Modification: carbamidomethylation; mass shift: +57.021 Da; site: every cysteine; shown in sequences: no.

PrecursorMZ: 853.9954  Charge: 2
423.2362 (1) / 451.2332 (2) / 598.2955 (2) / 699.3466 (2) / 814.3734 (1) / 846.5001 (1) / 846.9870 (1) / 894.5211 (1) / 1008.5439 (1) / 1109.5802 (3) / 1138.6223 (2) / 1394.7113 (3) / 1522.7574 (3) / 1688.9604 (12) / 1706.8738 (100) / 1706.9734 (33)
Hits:
  QK[hydroxyisobutyryl]LIEEVHAVVTVR, probability 35%
Measured neutral mass: 1705.976 Da
Peak annotations:
y10: 1138.6223
p: 1706.9734

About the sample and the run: Derived from Mus musculus. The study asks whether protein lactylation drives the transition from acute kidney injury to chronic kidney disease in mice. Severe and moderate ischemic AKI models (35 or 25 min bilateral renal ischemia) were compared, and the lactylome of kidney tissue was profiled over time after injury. Sample conditions: material: kidney. The digesting enzyme was trypsin. Mass spectrometer: timsTOF Pro. Processing: isotope clusters collapsed and converted to charge 1; other peaks left as measured.